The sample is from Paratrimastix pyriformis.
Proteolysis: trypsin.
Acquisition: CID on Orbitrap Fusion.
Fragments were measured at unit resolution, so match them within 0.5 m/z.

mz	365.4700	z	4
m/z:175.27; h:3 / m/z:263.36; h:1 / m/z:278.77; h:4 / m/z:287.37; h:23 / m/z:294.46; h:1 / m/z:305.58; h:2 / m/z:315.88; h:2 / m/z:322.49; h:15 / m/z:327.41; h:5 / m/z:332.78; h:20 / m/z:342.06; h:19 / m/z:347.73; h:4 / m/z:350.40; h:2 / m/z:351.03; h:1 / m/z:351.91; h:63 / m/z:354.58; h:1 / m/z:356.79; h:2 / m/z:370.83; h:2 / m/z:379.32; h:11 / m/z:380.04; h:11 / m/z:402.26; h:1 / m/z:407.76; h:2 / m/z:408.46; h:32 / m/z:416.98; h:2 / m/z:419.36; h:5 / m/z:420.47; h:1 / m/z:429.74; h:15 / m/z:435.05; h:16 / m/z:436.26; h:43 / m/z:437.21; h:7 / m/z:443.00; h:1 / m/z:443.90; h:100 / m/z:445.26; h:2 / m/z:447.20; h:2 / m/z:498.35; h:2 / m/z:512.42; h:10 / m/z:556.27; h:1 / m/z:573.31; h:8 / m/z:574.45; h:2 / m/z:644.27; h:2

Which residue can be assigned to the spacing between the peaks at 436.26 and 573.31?
The observed gap, 137.05, agrees with the residue mass of histidine (H), 137.06.

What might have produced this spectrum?
(tmt)-K(tmt)DIAHNFR [99%]

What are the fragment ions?
175.27 y1; 436.26 y3; 573.31 y4; 287.37 y4 2+; 379.32 y6 2+; 351.91 b2 2+; 408.46 b3 2+; 443.90 b4 2+; 512.42 b5 2+; 342.06 b5 3+; 419.36 y3-NH3; 435.05 b4-H2O 2+; 322.49 y2 or y5 2+; 420.47 y3-NH3 M+1; 437.21 y3 M+1; 574.45 y4 M+1

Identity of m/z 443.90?
The ion at m/z 443.90 is b4 2+, corresponding to the first 4 residues (KDIA), charge 2+.

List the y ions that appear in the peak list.
y1, y3, y4 and y6.